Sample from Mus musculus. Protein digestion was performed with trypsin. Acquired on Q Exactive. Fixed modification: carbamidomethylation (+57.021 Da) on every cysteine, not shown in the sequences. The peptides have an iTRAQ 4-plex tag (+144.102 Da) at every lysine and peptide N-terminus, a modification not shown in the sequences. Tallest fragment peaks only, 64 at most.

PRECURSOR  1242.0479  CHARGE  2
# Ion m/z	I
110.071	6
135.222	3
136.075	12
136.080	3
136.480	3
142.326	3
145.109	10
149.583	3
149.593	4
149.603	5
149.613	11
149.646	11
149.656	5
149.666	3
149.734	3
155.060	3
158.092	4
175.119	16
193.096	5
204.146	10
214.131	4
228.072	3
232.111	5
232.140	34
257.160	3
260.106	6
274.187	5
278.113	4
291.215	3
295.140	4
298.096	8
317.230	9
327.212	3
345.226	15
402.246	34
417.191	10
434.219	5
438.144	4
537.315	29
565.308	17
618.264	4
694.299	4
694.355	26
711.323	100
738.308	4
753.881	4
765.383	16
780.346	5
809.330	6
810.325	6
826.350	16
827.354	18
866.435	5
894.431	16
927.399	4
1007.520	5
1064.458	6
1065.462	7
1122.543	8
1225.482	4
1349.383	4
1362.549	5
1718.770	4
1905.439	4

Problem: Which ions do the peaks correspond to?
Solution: 175.119 (y1); 274.187 (y2); 434.219 (y3); 711.323 (y6); 826.350 (y7); 927.399 (y8); 1064.458 (y9); 232.140 (b1); 345.226 (b2); 402.246 (b3); 565.308 (b4); 694.355 (b5); 765.383 (b6); 894.431 (b7); 1007.520 (b8); 1122.543 (b9); 158.092 (y1-NH3); 257.160 (y2-NH3); 417.191 (y3-NH3); 694.299 (y6-NH3); 809.330 (y7-NH3); 327.212 (b2-H2O); 204.146 (a1); 317.230 (a2); 537.315 (a4); 866.435 (a7); 232.111 (internal CV-CO); 260.106 (internal CV); 278.113 (internal GGY); 298.096 (internal HC); 438.144 (internal GGYC); 110.071 (H immonium); 136.075 (Y immonium); 145.109 (whole tag); 1065.462 (y9 M+1)

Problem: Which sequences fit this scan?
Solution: SIGYEAELDHCHTN[Deamidated]GGYCVR [0.99]

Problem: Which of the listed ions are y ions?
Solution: y1, y2, y3, y6, y7, y8 and y9.